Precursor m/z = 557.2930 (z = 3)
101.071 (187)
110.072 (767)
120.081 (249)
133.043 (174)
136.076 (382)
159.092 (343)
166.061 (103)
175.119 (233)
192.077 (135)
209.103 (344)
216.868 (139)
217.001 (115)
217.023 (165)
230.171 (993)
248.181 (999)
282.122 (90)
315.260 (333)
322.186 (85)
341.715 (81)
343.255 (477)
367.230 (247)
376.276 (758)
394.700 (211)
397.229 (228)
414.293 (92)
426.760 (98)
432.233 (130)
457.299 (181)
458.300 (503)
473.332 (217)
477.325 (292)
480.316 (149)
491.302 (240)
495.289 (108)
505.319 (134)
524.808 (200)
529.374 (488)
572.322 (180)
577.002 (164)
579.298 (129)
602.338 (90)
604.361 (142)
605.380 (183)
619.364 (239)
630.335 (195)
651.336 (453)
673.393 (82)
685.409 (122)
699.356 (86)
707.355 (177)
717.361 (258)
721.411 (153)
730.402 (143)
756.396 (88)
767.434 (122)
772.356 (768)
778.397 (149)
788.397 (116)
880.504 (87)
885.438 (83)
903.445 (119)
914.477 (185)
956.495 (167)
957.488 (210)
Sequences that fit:
1. [TMT6plex]-SDFQAC[Carbamidomethyl]LNEK[TMT6plex] | 0.90
Modified residues: a TMT 6/10/11-plex tag on the N-terminus, carbamidomethylation on C6 and a TMT 6/10/11-plex tag on K10; Formula: C66[13C]8H118N16[15N]2O23S; Monoisotopic mass: 1668.8547 Da; Explained intensity: 22%; Protein match: Iron-responsive element-binding protein 2 (Ireb2, Q62751); Location: 462-471; Species: Rattus norvegicus; Observed mass: 1668.857 Da
Peak assignments:
101.071 (187) [imm. Q]
110.072 (767) [none]
120.081 (249) [imm. F]
133.043 (174) [imm. C(cam)]
136.076 (382) [none]
159.092 (343) [none]
166.061 (103) [none]
175.119 (233) [none]
192.077 (135) [none]
209.103 (344) [none]
216.868 (139) [none]
217.001 (115) [none]
217.023 (165) [none]
230.171 (993) [tag ion]
248.181 (999) [none]
282.122 (90) [none]
315.260 (333) [none]
322.186 (85) [none]
341.715 (81) [none]
343.255 (477) [none]
367.230 (247) [none]
376.276 (758) [y1]
394.700 (211) [none]
397.229 (228) [none]
414.293 (92) [none]
426.760 (98) [none]
432.233 (130) [b2]
457.299 (181) [none]
458.300 (503) [none]
473.332 (217) [none]
477.325 (292) [none]
480.316 (149) [none]
491.302 (240) [none]
495.289 (108) [none]
505.319 (134) [y2]
524.808 (200) [none]
529.374 (488) [none]
572.322 (180) [none]
577.002 (164) [none]
579.298 (129) [b3]
602.338 (90) [y3-NH3]
604.361 (142) [none]
605.380 (183) [none]
619.364 (239) [y3]
630.335 (195) [none]
651.336 (453) [none]
673.393 (82) [none]
685.409 (122) [none]
699.356 (86) [none]
707.355 (177) [b4]
717.361 (258) [none]
721.411 (153) [none]
730.402 (143) [none]
756.396 (88) [none]
767.434 (122) [none]
772.356 (768) [none]
778.397 (149) [b5]
788.397 (116) [none]
880.504 (87) [none]
885.438 (83) [none]
903.445 (119) [none]
914.477 (185) [none]
956.495 (167) [none]
957.488 (210) [none]

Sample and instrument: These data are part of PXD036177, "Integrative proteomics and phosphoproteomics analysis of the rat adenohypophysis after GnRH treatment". Taxon: Rattus norvegicus. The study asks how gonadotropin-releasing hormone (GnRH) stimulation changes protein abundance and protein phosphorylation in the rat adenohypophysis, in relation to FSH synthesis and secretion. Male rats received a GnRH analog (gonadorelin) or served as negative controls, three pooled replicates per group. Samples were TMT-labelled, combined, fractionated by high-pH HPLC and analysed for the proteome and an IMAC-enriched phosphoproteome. Recorded for this sample: material: adenohypophysis; multiplexed conditions: negative control and GnRH (gonadorelin) treated. Digestion protease: trypsin. Instrument and fragmentation method: Q Exactive HF, HCD.